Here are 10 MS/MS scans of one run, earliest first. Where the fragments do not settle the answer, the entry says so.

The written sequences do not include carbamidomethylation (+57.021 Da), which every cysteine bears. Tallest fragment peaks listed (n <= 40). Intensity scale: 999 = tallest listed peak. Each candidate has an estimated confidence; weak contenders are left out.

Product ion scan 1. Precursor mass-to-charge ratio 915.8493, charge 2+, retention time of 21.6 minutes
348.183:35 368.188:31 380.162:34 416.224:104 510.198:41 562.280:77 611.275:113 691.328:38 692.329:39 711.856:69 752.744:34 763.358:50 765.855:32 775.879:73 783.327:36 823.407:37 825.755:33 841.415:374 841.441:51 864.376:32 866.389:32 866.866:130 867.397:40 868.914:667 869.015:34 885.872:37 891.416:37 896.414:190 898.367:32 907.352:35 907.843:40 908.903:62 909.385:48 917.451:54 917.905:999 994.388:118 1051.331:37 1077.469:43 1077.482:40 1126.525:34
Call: EQS[+79.9663]AEEDAEAEVDNSK 90%
Molecular formula: C68H108N19O38P
Mass error: +0.0 ppm
Explained intensity: 11%
Interpreted peaks: {"866.866": "precursor-H3PO4²⁺", "562.280": "y5", "1077.469": "y10", "691.328": "y6", "1051.331": "b9-H2O", "891.416": "y8", "348.183": "y3", "907.352": "precursor-NH3²⁺"}

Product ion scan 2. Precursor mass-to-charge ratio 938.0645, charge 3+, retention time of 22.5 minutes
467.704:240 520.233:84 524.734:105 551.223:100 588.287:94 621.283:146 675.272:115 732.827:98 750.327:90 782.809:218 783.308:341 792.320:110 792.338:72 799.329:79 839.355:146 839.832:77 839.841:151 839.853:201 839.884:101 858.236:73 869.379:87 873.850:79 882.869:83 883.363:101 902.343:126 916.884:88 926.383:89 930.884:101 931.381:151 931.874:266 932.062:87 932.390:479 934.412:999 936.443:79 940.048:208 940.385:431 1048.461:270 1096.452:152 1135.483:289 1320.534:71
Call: RGPNYTSGY[+79.9663]GTNSELSNPSETESER 65%; RGPNYTS[+79.9663]GYGTNSELSNPSETESER 5%; RGPNY[+79.9663]TSGYGTNSELSNPSETESER 5%
Localization is not certain.
Interpreted peaks for the leading candidate: {"934.412": "y8", "932.390": "precursor-NH3³⁺", "783.308": "b14²⁺ M+1", "1135.483": "y10", "1048.461": "y9", "931.874": "b17-NH3²⁺ M+1", "467.704": "y8²⁺", "782.809": "b14²⁺", "839.853": "b15²⁺ M+1", "1096.452": "b20²⁺", "931.381": "b17-NH3²⁺", "621.283": "y5", "839.355": "b15²⁺", "524.734": "y9²⁺", "930.884": "b17-H2O²⁺", "883.363": "b16²⁺ M+1", "732.827": "y13²⁺", "588.287": "b5", "750.327": "y6", "932.062": "precursor-H2O³⁺", "520.233": "y4", "882.869": "b16²⁺", "873.850": "b16-H2O²⁺"}

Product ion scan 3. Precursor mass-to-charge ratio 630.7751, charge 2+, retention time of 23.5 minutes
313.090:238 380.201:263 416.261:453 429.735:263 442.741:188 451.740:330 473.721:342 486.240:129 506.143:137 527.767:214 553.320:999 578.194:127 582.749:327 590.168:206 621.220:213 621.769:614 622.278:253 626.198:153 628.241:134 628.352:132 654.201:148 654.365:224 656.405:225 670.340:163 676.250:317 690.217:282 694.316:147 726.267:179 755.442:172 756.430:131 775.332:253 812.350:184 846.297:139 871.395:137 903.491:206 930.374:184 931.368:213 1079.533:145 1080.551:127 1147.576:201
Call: YDFT[+79.9663]THIQR 75%; Y[+79.9663]DFTTHIQR 25%
Localization is not certain.
Interpreted peaks for the leading candidate: {"553.320": "y4", "621.769": "precursor-H2O²⁺", "416.261": "y3", "690.217": "b5-H2O", "654.365": "y5", "442.741": "y7-H3PO4²⁺"}

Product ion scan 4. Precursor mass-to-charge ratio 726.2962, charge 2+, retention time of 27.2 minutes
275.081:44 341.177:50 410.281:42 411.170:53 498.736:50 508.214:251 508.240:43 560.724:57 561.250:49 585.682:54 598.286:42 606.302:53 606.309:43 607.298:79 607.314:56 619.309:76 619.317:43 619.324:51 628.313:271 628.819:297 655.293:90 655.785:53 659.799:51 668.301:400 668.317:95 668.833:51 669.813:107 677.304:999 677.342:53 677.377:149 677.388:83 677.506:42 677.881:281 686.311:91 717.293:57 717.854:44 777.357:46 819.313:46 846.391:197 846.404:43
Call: RGPSFMTS[+79.9663]PS[+79.9663]PK 85%
Molecular formula: C56H92N16O23P2S
Mass error: +4.2 ppm
Explained intensity: 34%
Interpreted peaks: {"677.304": "precursor-H3PO4²⁺", "508.214": "y4", "846.391": "b8-H3PO4", "717.293": "precursor-H2O²⁺", "411.170": "y3", "777.357": "b7"}

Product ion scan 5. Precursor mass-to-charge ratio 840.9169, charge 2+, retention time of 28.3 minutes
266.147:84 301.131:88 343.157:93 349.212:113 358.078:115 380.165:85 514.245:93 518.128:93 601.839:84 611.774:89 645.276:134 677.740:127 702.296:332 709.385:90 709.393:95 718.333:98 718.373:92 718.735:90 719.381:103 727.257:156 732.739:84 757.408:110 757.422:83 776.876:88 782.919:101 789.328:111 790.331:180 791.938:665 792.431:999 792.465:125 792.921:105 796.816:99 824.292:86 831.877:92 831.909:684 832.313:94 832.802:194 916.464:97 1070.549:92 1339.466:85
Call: S[+79.9663]PVDSGTILREPTTK 90%
Molecular formula: C68H118N19O28P
Mass error: +3.6 ppm
Explained intensity: 27%
Interpreted peaks: {"831.909": "precursor-H2O²⁺", "791.938": "precursor-H3PO4²⁺", "349.212": "y3", "757.408": "y14²⁺", "266.147": "b3-H3PO4", "601.839": "y11²⁺"}

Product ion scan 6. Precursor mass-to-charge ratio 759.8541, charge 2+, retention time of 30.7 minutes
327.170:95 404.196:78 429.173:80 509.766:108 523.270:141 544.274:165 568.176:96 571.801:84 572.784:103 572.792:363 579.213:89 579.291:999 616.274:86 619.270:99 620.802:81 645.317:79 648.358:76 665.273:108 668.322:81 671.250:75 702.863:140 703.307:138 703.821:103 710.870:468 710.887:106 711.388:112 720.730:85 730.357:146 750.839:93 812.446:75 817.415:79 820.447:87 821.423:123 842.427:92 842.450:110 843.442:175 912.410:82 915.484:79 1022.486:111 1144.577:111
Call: LYGS[+79.9663]PTQIGPSYR 98%
Molecular formula: C65H100N17O23P
Mass error: +1.4 ppm
Explained intensity: 47%
Interpreted peaks: {"579.291": "y5", "710.870": "precursor-H3PO4²⁺", "572.792": "y11-H3PO4²⁺", "544.274": "y10-H3PO4²⁺", "703.307": "y12²⁺", "1144.577": "y11-H3PO4", "842.450": "b8-H3PO4", "509.766": "y9²⁺", "750.839": "precursor-H2O²⁺", "820.447": "y7"}

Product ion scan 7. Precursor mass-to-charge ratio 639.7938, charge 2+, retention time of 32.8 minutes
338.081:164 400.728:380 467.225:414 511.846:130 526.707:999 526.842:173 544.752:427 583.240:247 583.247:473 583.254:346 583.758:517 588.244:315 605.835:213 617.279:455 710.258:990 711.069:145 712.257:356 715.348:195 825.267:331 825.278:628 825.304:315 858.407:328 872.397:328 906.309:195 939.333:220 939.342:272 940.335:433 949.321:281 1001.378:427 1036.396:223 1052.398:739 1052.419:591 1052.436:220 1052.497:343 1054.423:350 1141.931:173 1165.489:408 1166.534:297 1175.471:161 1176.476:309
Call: ILLNDY[+79.9663]EYR 85%; ILLNDYEY[+79.9663]R 10%
Localization is not certain.
Molecular formula: C55H84N13O20P
Mass error: +2.9 ppm
Explained intensity: 34%
Interpreted peaks for the leading candidate: {"526.707": "y7²⁺", "710.258": "y4", "1052.398": "y7", "825.278": "y5", "583.247": "y8²⁺", "467.225": "y3", "1165.489": "y8", "939.333": "y6"}

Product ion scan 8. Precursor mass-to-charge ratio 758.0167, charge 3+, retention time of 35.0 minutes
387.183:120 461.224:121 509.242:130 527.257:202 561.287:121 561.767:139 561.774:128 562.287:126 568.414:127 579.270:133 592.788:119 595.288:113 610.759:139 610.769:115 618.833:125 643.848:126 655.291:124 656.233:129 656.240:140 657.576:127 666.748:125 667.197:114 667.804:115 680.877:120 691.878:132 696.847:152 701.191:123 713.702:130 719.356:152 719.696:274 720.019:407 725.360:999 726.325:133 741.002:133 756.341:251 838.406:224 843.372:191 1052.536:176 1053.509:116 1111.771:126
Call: QPLEQNQTIS[+79.9663]PLSTYEESK 90%
Molecular formula: C94H151N24O39P
Mass error: -1.1 ppm
Explained intensity: 40%
Interpreted peaks: {"725.360": "precursor-H3PO4³⁺", "756.341": "y6", "838.406": "b7", "527.257": "y9²⁺", "843.372": "y7", "1052.536": "b9", "561.767": "y10-H3PO4²⁺", "610.759": "y10²⁺", "562.287": "int PLSTY", "655.291": "y5", "1053.509": "y9"}

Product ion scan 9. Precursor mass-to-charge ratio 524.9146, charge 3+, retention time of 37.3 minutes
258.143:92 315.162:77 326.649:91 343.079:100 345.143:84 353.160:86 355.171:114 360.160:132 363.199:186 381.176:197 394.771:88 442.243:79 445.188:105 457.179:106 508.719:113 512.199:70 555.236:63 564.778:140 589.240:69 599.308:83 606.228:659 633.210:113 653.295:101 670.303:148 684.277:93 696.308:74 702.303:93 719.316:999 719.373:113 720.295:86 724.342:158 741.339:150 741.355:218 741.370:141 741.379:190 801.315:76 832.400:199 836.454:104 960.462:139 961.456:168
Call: ELSDPAGAIIY[+79.9663]TSR 99%
Molecular formula: C65H106N17O26P
Mass error: -0.8 ppm
Explained intensity: 47%
Interpreted peaks: {"719.316": "y5", "606.228": "y4", "832.400": "y6", "363.199": "y3", "741.339": "b8", "670.303": "b7", "564.778": "y10²⁺", "960.462": "y8", "360.160": "y5²⁺", "445.188": "b4"}

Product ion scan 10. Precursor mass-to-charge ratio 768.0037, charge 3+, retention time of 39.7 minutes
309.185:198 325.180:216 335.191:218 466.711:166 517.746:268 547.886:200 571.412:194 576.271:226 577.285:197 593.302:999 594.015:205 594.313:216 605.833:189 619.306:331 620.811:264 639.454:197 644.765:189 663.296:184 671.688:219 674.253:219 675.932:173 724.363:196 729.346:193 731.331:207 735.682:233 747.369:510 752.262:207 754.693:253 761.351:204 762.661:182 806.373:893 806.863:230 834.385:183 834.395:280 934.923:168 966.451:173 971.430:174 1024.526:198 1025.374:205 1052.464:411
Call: GS[+79.9663]PLNAAPYGIESMSQDTEVR 90%
Molecular formula: C93H149N26O38PS
Mass error: -4.0 ppm
Explained intensity: 37%
Interpreted peaks: {"593.302": "b7-H3PO4", "806.373": "y14²⁺", "747.369": "y6", "1052.464": "y9", "619.306": "y5", "834.395": "y7", "674.253": "b7-NH3", "729.346": "y6-H2O"}

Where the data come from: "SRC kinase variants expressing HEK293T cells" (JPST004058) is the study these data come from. Material from Homo sapiens was analysed. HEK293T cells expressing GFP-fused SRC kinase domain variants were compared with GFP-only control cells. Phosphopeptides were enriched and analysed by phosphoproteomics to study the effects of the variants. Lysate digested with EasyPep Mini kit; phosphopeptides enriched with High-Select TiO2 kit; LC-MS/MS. The sample: strain: HEK293T; material: cell lysate; extract: TiO2 phosphopeptide enrichment. The peptides result from digestion with trypsin.